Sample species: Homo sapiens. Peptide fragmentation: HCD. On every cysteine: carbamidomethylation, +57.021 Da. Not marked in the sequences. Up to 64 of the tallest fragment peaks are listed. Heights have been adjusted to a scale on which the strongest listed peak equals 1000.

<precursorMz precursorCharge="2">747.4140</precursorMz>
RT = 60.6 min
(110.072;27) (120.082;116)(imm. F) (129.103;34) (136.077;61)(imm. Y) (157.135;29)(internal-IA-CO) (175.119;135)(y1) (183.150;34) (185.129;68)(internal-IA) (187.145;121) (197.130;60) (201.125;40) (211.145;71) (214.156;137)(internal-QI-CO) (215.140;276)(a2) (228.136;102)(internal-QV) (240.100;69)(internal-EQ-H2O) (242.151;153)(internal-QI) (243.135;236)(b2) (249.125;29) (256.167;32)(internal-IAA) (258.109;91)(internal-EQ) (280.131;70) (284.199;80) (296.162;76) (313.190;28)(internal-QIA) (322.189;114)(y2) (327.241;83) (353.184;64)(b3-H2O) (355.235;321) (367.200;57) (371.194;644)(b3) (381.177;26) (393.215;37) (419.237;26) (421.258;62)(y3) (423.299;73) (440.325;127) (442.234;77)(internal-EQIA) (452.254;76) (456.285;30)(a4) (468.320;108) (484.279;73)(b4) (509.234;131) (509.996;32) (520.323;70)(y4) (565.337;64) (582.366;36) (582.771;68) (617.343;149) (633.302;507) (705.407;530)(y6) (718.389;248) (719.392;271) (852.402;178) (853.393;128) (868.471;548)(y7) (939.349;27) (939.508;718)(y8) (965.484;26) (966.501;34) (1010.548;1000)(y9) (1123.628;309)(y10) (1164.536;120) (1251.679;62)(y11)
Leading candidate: LEQIAAYGQVVFR (prob. 99%)
Mods: none
Molecular formula: C69H108N18O19
Calculated mass: 1492.8038 Da
Bonds covered: 10 of 12
Source protein: Gamma-tubulin complex component 5 (TUBGCP5, Q96RT8)
Residues: 314-326
Residues whose order the peaks leave open: L1-E2, G8-Q9